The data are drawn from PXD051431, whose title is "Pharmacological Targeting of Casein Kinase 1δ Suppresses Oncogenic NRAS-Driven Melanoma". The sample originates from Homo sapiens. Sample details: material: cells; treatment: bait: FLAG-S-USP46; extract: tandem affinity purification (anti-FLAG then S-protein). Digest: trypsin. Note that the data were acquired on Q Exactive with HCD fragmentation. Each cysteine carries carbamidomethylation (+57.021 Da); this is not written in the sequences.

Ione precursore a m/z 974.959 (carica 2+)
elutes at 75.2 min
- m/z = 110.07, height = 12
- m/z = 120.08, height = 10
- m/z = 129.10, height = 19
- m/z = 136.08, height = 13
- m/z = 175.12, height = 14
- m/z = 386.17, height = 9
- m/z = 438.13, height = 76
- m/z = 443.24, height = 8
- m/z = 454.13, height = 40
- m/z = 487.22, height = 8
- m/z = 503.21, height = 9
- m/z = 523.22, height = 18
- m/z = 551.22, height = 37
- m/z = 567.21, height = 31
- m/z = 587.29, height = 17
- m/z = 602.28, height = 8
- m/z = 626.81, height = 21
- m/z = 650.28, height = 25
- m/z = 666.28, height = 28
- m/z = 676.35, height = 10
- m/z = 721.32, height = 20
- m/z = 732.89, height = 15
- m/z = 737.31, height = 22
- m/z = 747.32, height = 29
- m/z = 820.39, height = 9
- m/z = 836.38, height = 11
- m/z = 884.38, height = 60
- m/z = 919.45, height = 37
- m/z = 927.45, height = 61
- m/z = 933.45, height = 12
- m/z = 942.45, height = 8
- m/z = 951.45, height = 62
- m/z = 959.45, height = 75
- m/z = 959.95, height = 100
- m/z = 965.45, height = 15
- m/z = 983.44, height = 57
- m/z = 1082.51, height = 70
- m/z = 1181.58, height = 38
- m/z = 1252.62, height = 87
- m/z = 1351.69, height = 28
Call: NSPSLFPCAPLCERGSR with an M+1 precursor 0.20; alternatively [Formyl]-AGTQIENIDEDFRDGLK 0.10; alternatively something unlisted 0.70
More than one peptide fits the precursor and some of the fragments.
Fragment assignments for the first candidate: 175.12 is y1 | 386.17 is b4 | 587.29 is y5-NH3 | 747.32 is y6-NH3 | 965.45 is parent-H2O++ | 120.08 is immonium F